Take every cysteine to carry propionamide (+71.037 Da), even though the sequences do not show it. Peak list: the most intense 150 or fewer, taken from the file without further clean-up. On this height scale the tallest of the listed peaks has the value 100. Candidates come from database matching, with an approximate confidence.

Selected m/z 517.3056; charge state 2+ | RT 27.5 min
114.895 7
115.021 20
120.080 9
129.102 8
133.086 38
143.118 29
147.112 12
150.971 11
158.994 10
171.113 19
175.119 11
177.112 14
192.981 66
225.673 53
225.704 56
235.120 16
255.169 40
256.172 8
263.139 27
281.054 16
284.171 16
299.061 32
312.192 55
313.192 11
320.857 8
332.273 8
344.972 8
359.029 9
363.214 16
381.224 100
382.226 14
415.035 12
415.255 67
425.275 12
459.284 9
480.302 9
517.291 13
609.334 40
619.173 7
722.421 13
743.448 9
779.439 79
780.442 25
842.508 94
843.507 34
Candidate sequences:
1. (+27.99)-LIGIEVPHK (confidence 90%)
Modified residues: formylation on the N-terminus
Chemical formula: C48H80N12O13
Calculated monoisotopic mass: 1032.5968 Da
Error: -0.1 ppm
Matched intensity: 38%
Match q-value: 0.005
Measured neutral mass: 1032.597 Da
Ions assigned:
129.102  y1-H2O
147.112  y1
255.169  b2
256.172  b2 isotope
284.171  y2
312.192  b3
313.192  b3 isotope
363.214  y3-H2O
381.224  y3
382.226  y3 isotope
425.275  b4
609.334  y5
722.421  y6
779.439  y7
780.442  y7 isotope

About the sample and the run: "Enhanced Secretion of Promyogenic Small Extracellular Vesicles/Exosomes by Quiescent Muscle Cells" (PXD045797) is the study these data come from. The sample derives from Mus musculus. Exosome pellets from ultracentrifugation, lysed, 50 µg run on SDS-PAGE, lanes cut into 10 slices, reduced, alkylated, in-gel trypsin digest, C18 tip desalting; nanoLC on PepMap C18 25 cm column, 60 min gradient, Orbitrap Exploris 240. The sample: strain: C2C12A2 myoblast subclone; material: small extracellular vesicles (exosomes) from culture supernatant; extract: ultracentrifugation exosome pellet, SDS-PAGE in-gel trypsin digest. For digestion, trypsin was used. For these measurements the instrument was Orbitrap Exploris 240 and fragmentation was done by HCD.